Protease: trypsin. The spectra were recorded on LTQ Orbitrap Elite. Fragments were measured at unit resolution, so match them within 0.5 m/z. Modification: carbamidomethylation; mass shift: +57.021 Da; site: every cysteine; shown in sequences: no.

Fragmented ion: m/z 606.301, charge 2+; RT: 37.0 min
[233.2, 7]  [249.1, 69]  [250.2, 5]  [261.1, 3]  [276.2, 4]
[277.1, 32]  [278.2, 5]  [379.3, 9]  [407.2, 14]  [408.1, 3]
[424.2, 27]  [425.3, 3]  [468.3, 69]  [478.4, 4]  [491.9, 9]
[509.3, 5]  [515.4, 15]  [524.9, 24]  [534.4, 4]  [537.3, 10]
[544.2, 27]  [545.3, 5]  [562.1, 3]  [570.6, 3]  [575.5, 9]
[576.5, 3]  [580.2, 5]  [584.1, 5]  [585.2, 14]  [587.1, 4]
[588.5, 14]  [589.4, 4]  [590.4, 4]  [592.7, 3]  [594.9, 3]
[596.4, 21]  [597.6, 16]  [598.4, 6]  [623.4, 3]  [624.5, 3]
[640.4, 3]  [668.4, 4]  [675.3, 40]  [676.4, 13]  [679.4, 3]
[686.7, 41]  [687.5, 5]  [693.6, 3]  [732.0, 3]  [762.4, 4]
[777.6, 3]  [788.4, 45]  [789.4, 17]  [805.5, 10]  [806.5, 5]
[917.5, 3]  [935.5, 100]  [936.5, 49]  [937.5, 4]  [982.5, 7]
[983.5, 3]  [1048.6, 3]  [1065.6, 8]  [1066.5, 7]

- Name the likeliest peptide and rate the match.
  YLFLMHMEK
Confidence in the match: 0.99

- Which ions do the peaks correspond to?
  a2 (249.1) | y2 (276.2) | b2 (277.1) | y3 (407.2) | y3 isotope (408.1) | b3 (424.2) | b3 isotope (425.3) | y7++ (468.3) | a4 (509.3) | y8++ (524.9) | b4 (537.3) | y4 (544.2) | y4 isotope (545.3) | a5 (640.4) | b5 (668.4) | y5 (675.3) | y5 isotope (676.4) | y6 (788.4) | y6 isotope (789.4) | b6 (805.5) | b6 isotope (806.5) | y7 (935.5) | y8 (1048.6) | b8 (1065.6) | b8 isotope (1066.5)

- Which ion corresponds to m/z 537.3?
  Ion: b4. m/z: 537.3. Corresponds to the first 4 residues (YLFL), charge 1+.

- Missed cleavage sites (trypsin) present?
  Zero.